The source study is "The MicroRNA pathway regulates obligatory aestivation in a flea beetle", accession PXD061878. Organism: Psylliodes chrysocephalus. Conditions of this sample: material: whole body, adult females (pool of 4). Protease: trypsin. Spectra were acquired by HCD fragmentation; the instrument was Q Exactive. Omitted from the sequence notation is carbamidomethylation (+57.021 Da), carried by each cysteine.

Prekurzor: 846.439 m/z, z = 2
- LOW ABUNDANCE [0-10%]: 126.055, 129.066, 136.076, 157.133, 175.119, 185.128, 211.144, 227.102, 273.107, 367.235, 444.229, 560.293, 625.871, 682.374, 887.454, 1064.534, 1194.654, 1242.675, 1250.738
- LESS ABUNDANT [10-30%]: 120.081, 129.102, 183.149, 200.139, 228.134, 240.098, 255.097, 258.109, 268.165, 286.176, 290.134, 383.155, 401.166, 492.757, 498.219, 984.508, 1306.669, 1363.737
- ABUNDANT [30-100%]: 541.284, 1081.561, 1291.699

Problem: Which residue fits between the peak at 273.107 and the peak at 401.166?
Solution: Gap 128.059: glutamine (Q), residue mass 128.059.

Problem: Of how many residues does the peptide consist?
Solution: Length: 14 residues.

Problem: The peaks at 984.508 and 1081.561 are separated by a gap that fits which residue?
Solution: They sit 97.053 apart, and that matches proline (P) (residue mass 97.053).

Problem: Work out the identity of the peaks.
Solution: y1 at 175.119; int(PL-28) at 183.149; int(PL) at 211.144; int(EQ-18) at 240.098; b2-18 at 255.097; int(EQ) at 258.109; b2 at 273.107; b3-18 at 383.155; b3 at 401.166; y7^2 at 444.229; y8^2 at 492.757; b4 at 498.219; y9^2 at 541.284; y4 at 560.293; y7 at 887.454; y8 at 984.508; y9-17 at 1064.534; y9 at 1081.561; y10 at 1194.654; y11 at 1291.699

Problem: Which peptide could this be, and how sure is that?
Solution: (ac)-TEQPLPPPVMWAQR - 90%

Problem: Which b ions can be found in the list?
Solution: b2, b3 and b4.